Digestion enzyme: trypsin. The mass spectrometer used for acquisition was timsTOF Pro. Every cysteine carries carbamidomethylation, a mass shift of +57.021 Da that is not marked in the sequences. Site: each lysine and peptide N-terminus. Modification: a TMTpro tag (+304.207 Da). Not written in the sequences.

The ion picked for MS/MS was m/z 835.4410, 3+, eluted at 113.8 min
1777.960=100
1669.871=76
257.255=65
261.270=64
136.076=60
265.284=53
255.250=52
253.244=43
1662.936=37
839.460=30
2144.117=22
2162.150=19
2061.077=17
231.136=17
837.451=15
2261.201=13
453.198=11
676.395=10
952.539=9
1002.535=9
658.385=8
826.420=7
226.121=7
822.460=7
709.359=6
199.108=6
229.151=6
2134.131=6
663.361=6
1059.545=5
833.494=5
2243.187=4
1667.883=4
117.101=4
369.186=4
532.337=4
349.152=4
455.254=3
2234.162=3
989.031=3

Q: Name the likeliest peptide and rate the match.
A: GAVGSYIYDKDPEGTVQP
Conf.: 99%
Not ruled out: none

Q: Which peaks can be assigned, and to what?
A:
532.337,b3
676.395,b5
839.460,b6
952.539,b7
1662.936,b10
1777.960,b11
1002.535,b13++
2061.077,b14
2162.150,b15
2261.201,b16
226.121,y2-H2O
709.359,y7-H2O
658.385,b5-H2O
2144.117,b15-H2O
2243.187,b16-H2O
2134.131,a15
663.361,int DKD
136.076,imm. Y

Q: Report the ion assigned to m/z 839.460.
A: m/z 839.460 is labelled b6, which refers to the first 6 residues (GAVGSY), charge 1+.